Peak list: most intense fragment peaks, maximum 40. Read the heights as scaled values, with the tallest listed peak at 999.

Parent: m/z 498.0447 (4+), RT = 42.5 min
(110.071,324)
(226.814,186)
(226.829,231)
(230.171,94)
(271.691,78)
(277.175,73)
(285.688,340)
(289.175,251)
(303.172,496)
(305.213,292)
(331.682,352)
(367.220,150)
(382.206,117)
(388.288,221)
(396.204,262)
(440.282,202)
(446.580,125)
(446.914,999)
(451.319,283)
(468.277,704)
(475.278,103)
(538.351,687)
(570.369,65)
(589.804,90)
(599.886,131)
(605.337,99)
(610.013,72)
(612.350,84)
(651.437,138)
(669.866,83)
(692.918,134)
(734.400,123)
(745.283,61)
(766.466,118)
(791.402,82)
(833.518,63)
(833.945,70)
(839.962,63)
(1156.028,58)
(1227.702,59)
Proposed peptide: [TMTpro]-YHGEK[TMTpro]DISK[TMTpro]
ID confidence: firm
Modifications: a TMTpro tag on the N-terminus, a TMTpro tag on K5 and a TMTpro tag on K9 | Formula: C71[13C]21H148N16[15N]6O25 | Calculated monoisotopic mass: 1988.1513 Da | Error: -0.8 ppm | Share of listed intensity explained: 69% | Backbone bonds with an ion: 8 of 8 | Organism: Bdellovibrio bacteriovorus | Neutral mass: 1988.150 Da | Stretches of unproven order: none
Labelled peaks:
(110.071,324) (immonium H)
(226.814,186) (n/a)
(226.829,231) (n/a)
(230.171,94) (n/a)
(271.691,78) (n/a)
(277.175,73) (n/a)
(285.688,340) (n/a)
(289.175,251) (n/a)
(303.172,496) (b2++)
(305.213,292) (cleaved tag)
(331.682,352) (b3++)
(367.220,150) (n/a)
(382.206,117) (n/a)
(388.288,221) (n/a)
(396.204,262) (b4++)
(440.282,202) (a1+)
(446.580,125) (n/a)
(446.914,999) (b6+++)
(451.319,283) (y1+)
(468.277,704) (b1+)
(475.278,103) (n/a)
(538.351,687) (y2+)
(570.369,65) (n/a)
(589.804,90) (n/a)
(599.886,131) (y5++)
(605.337,99) (b2+)
(610.013,72) (n/a)
(612.350,84) (b5++)
(651.437,138) (y3+)
(669.866,83) (b6++)
(692.918,134) (y7++)
(734.400,123) (int GEK[TMTpro]D)
(745.283,61) (n/a)
(766.466,118) (y4+)
(791.402,82) (b4+)
(833.518,63) (n/a)
(833.945,70) (n/a)
(839.962,63) (n/a)
(1156.028,58) (n/a)
(1227.702,59) (n/a)

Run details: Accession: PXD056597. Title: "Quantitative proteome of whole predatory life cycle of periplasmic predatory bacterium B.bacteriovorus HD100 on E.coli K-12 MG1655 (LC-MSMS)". The analysed material came from Bdellovibrio bacteriovorus HD100. Sample details: strain: HD100 and K-12 MG1655; material: cell pellet; genotype: wild type; medium: Ca/HEPES buffer. Protease used: trypsin. The instrument used was Orbitrap Fusion Lumos.